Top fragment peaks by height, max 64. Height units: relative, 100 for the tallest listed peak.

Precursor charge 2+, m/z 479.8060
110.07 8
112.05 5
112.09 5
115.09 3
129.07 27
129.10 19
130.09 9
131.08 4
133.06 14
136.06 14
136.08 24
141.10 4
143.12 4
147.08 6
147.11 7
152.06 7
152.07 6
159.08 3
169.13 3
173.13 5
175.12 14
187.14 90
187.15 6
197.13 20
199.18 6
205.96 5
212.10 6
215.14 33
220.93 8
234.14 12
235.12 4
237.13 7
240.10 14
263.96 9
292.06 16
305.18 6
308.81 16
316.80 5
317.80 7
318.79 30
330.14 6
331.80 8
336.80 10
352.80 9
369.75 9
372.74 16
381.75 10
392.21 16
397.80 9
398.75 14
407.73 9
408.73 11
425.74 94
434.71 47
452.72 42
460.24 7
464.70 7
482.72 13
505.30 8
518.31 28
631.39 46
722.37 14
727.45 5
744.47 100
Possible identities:
1) TILLRGASK | 99%
Formula: C42H79N13O12; Error: +0.3 ppm; Share of listed intensity explained: 39%; Cleavages seen: 6 of 8; Protein: T-complex protein 1 subunit gamma (CCT3, P49368); Location: 373-381; Organism: Homo sapiens; Neutral mass: 957.597 Da; Termini: one end was not made by the enzyme
Ions assigned: 147.11 = y_1 | 234.14 = y_2 | 305.18 = y_3 | 518.31 = y_5 | 631.39 = y_6 | 744.47 = y_7 | 372.74 = y_7++ | 215.14 = b_2 | 129.10 = y_1-H2O | 130.09 = y_1-NH3 | 727.45 = y_7-NH3 | 197.13 = b_2-H2O | 187.14 = a_2 | 112.09 = imm(R-NH3)

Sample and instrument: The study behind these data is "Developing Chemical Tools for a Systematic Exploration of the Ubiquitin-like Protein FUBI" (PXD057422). In terms of species, the sample is from Homo sapiens. Experimental condition: strain: HEK293T; material: cell lysate pulldown; extract: neutravidin affinity pulldown. The sample was digested using trypsin. Which instrument? Orbitrap Exploris 480. Charge deconvolution was applied to those fragments whose charge was readable.